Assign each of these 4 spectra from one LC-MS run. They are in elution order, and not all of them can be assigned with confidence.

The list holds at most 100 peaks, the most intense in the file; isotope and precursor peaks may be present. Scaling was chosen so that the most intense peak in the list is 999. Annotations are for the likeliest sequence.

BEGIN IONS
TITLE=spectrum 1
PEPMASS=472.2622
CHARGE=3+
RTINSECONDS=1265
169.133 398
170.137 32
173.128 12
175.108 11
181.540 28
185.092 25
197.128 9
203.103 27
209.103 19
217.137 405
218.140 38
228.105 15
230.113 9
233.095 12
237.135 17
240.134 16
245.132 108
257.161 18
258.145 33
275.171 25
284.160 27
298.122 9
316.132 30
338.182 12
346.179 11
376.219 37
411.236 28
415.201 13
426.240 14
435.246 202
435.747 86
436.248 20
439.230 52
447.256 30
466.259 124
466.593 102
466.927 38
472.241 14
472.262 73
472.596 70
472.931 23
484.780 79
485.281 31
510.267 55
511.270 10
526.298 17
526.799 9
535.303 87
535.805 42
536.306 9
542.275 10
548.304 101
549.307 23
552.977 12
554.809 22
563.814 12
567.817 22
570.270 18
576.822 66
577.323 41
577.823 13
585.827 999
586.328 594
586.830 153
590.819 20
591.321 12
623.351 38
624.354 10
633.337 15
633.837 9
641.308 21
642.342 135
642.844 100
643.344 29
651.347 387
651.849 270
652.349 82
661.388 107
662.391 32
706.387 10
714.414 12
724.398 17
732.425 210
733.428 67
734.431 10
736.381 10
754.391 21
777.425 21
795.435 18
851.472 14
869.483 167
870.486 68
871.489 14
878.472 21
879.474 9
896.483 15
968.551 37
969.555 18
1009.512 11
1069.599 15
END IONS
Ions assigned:
175.108,int TT-28
185.092,int TT-18
203.103,int TT
209.103,int HA
217.137,a2
218.140,a2 iso1
230.113,int TQ
233.095,int MT
237.135,int VH
245.132,b2
257.161,y2-18
258.145,y2-17
275.171,y2
338.182,int TVH
346.179,b3
376.219,y3
426.240,y8-18(2+)
435.246,y8(2+)
435.747,y8(2+) iso1
436.248,y8(2+) iso2
439.230,int TTVH
447.256,y4
466.259,prec-18(3+)
466.593,prec-18(3+) iso1
466.927,prec-18(3+) iso2
472.262,prec(3+)
472.596,prec(3+) iso1
472.931,prec(3+) iso2
484.780,y9(2+)
485.281,y9(2+) iso1
526.298,y10-18(2+)
526.799,y10-18(2+) iso1
535.303,y10(2+)
535.805,y10(2+) iso1
536.306,y10(2+) iso2
548.304,y5
549.307,y5 iso1
576.822,y11-18(2+)
577.323,y11-18(2+) iso1
577.823,y11-18(2+) iso2
585.827,y11(2+)
586.328,y11(2+) iso1
586.830,y11(2+) iso2
642.342,y12-18(2+)
642.844,y12-18(2+) iso1
643.344,y12-18(2+) iso2
651.347,y12(2+)
651.849,y12(2+) iso1
652.349,y12(2+) iso2
661.388,y6
662.391,y6 iso1
714.414,y7-18
732.425,y7
733.428,y7 iso1
734.431,y7 iso2
736.381,b7-18
754.391,b7
851.472,y8-18
869.483,y8
870.486,y8 iso1
871.489,y8 iso2
968.551,y9
969.555,y9 iso1
1069.599,y10
Peptide: LMTTVHAITATQK - very high, 99%

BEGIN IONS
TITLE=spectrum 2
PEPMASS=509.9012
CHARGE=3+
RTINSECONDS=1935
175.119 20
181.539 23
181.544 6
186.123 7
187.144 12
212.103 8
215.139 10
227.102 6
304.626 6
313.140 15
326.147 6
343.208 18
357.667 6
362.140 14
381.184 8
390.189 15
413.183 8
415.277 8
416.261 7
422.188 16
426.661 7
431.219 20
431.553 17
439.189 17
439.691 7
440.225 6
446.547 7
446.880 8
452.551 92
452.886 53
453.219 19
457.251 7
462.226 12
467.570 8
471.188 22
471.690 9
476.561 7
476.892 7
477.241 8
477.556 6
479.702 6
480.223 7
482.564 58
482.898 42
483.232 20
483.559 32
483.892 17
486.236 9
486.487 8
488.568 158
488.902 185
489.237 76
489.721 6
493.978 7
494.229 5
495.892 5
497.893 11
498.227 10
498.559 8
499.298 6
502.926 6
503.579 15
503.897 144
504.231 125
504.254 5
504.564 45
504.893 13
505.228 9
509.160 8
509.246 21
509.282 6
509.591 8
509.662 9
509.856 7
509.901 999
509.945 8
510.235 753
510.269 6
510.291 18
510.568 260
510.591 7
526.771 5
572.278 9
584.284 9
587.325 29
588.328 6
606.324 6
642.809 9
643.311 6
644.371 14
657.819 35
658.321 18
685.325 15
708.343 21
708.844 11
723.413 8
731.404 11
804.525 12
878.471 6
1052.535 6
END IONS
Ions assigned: -
Peptide: no confident match

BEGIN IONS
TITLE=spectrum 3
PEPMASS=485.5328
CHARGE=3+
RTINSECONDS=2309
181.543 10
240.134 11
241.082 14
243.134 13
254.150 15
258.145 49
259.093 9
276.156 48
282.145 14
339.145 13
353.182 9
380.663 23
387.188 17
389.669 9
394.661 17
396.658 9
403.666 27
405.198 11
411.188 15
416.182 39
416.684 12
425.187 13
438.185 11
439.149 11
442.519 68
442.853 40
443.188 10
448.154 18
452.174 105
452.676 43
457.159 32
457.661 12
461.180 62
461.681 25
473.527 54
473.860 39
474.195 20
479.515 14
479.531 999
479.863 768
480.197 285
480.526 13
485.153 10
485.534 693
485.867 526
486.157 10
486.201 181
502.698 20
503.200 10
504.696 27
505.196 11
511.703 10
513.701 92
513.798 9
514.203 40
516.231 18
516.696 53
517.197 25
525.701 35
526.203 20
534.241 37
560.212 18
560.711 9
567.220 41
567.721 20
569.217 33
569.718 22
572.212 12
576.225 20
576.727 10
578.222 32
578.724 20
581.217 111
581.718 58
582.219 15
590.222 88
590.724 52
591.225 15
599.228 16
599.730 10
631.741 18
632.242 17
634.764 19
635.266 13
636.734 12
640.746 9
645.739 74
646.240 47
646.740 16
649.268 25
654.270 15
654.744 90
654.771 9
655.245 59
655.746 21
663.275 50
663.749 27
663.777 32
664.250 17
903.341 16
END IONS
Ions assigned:
241.082,int EE-18
258.145,y2-18
259.093,int EE
276.156,y2
282.145,b3-18
387.188,y3-18
405.198,y3
438.185,y7(2+)
442.519,y11(3+)
442.853,y11(3+) iso1
443.188,y11(3+) iso2
479.531,prec-18(3+)
479.863,prec-18(3+) iso1
480.197,prec-18(3+) iso2
485.534,prec(3+)
485.867,prec(3+) iso1
486.201,prec(3+) iso2
516.231,y4-18
534.241,y4
569.217,y9-18(2+)
569.718,y9-18(2+) iso1
578.222,y9(2+)
578.724,y9(2+) iso1
634.764,y10(2+)
635.266,y10(2+) iso1
649.268,y5
654.270,y11-18(2+)
654.771,y11-18(2+) iso1
663.275,y11(2+)
663.777,y11(2+) iso1
903.341,b8-18
Peptide: EGLELPEDEEEK, carrying a calcium ion in place of two protons (+37.947 Da) at an undetermined site - high, 90%

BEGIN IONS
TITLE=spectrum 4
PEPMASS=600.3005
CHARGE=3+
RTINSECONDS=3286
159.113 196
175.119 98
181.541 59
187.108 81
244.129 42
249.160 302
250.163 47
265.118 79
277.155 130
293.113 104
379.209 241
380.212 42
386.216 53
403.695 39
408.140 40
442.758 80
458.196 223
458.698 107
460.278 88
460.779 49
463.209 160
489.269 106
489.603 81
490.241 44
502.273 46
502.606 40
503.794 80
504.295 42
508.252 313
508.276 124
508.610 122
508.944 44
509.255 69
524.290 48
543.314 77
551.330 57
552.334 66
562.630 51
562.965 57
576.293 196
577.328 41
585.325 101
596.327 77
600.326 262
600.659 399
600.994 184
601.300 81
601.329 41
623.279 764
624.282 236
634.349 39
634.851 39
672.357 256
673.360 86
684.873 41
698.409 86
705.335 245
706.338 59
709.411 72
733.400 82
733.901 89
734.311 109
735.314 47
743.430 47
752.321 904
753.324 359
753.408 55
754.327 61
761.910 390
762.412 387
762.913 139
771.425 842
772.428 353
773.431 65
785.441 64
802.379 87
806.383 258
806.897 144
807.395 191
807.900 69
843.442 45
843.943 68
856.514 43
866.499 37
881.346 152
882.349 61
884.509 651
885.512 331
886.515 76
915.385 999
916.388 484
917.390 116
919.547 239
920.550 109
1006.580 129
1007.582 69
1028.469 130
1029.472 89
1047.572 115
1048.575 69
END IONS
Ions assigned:
159.113,a2
175.119,y1
187.108,b2
244.129,int DK
249.160,int LY-28
250.163,int LY-28 iso1
265.118,int YE-28
277.155,int LY
293.113,int YE
379.209,y3
380.212,y3 iso1
386.216,b7(2+)
408.140,int YED
442.758,b8(2+)
458.196,y7(2+)
458.698,y7(2+) iso1
490.241,y4-18
508.252,y4
524.290,b9(2+)
543.314,b5
623.279,y5
624.282,y5 iso1
672.357,b6
673.360,b6 iso1
734.311,y6-18
735.314,y6-18 iso1
743.430,a7
752.321,y6
753.324,y6 iso1
753.408,b7-18
754.327,y6 iso2
771.425,b7
772.428,b7 iso1
773.431,b7 iso2
806.897,y13(2+)
807.395,y13(2+) iso1
807.900,y13(2+) iso2
856.514,a8
866.499,b8-18
884.509,b8
885.512,b8 iso1
886.515,b8 iso2
915.385,y7
916.388,y7 iso1
917.390,y7 iso2
1028.469,y8
1029.472,y8 iso1
1047.572,b9
1048.575,b9 iso1
Peptide: SVDKIEVLYEDEGFR - very high, 99%

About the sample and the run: The sample derives from Homo sapiens. Conditions of this sample: treatment: in situ SDA crosslinking with UV; fraction: SEC fraction 9. The protein sample was treated with trypsin for digestion. MS used: Orbitrap Eclipse.